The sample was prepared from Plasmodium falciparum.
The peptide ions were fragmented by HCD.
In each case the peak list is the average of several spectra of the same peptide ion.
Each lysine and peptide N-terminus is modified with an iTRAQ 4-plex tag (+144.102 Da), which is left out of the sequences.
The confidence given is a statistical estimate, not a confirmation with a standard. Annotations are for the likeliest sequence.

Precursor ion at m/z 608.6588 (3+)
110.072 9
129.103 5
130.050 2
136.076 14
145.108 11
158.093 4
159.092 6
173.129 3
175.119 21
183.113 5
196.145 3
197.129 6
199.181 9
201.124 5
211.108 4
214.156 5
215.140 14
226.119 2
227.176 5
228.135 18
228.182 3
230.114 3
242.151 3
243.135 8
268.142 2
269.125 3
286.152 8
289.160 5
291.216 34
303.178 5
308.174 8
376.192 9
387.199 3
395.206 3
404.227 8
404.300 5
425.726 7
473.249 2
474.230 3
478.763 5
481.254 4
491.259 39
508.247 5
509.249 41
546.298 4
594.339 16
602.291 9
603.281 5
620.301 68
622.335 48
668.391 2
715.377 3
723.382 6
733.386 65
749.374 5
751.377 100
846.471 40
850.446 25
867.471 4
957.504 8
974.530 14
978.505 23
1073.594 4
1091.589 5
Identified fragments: immonium Y at 136.076, cleaved tag at 145.108, y1-17 at 158.093, y1 at 175.119, internal LI-28 at 199.181, internal QL-28 at 214.156, internal LE-28 at 215.140, internal LI at 227.176, internal NL at 228.135, internal TQ at 230.114, internal QL at 242.151, internal LE at 243.135, y2-17 at 286.152, y2 at 303.178, b1 at 308.174, y3-17 at 387.199, b2 at 395.206, y3 at 404.227, y4-18 at 473.249, y4-17 at 474.230, y8-18^2+ at 478.763, a3 at 481.254, y4 at 491.259, b3 at 509.249, a4 at 594.339, y5-18 at 602.291, y5-17 at 603.281, y5 at 620.301, b4 at 622.335, a5 at 723.382, y6 at 733.386, b5 at 751.377, y7 at 846.471, b6 at 850.446, y8-17 at 957.504, y8 at 974.530, b7 at 978.505, y9 at 1073.594, b8 at 1091.589
Potential peptides: {"YSNLEVQLIESTQR": 0.99}
Modifications: only the fixed ones; Calculated monoisotopic mass: 1822.9547 Da